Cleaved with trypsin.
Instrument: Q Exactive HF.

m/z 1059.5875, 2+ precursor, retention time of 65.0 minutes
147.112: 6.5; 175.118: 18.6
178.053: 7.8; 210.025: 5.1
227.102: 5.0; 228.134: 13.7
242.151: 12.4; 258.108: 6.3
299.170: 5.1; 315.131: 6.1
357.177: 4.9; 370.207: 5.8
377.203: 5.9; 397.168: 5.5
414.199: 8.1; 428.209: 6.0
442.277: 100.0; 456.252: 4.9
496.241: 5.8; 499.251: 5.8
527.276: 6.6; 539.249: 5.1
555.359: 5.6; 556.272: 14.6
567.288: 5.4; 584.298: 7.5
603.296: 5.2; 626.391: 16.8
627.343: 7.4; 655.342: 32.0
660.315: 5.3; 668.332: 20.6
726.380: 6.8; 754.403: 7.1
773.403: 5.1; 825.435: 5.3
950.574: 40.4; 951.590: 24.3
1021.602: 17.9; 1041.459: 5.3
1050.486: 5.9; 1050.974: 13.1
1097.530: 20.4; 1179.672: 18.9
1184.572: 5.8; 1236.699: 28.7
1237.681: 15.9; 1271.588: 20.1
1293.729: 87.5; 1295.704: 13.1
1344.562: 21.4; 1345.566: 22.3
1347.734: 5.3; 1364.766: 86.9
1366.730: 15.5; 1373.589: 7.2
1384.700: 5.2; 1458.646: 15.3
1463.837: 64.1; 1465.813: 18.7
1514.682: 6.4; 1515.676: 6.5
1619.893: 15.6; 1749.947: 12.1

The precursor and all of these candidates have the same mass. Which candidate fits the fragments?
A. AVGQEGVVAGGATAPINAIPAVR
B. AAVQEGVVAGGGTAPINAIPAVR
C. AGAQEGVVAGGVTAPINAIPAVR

Option B, AAVQEGVVAGGGTAPINAIPAVR. The matched b and y ions number 7 for A, 19 for B and 6 for C.

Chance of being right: 99%
Assignments: {"175.12": "y1", "228.13": "int(VQ)", "242.15": "b3", "258.11": "int(QE)", "299.17": "int(AVQ)", "315.13": "int(QEG)", "357.18": "int(VQE)", "370.21": "b4", "414.20": "int(VQEG)", "428.21": "int(AVQE)", "442.28": "y4", "499.25": "b5", "539.25": "b6-17", "555.36": "y5", "556.27": "b6", "626.39": "y6", "627.34": "a7", "655.34": "b7", "754.40": "b8", "825.44": "b9", "950.57": "y9", "1021.60": "y10", "1179.67": "y12", "1236.70": "y13", "1293.73": "y14", "1347.73": "y15-17", "1364.77": "y15", "1463.84": "y16", "1619.89": "y18"}